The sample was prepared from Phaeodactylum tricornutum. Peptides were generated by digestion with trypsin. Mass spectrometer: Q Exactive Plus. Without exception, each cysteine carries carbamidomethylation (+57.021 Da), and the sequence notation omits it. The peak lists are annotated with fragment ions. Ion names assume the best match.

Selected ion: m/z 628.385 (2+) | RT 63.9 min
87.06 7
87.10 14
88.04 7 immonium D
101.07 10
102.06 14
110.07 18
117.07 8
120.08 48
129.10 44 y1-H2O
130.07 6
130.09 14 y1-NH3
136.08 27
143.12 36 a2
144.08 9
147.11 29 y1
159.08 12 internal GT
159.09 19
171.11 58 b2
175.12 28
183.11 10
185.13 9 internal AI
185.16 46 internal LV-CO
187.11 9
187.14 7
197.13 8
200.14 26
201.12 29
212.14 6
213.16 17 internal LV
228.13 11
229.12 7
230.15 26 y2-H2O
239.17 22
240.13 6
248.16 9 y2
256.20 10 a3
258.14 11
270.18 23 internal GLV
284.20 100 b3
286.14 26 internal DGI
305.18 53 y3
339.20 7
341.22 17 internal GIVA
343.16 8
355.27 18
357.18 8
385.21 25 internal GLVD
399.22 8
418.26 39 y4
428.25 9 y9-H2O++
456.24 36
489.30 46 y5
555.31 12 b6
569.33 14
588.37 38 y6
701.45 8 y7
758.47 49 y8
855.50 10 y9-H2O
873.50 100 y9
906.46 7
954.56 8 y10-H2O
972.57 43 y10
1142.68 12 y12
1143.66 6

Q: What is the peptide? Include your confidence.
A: LGLVDGIVAIGTK (prob. 99%)

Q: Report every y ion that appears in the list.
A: y1, y2, y3, y4, y5, y6, y7, y8, y9, y10 and y12.

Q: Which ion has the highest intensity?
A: m/z 873.50 is identified as y9, representing the last 9 residues (DGIVAIGTK), charge 1+.

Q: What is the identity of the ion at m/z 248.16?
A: At m/z 248.16: y2, corresponding to the last 2 residues (TK), charge 1+.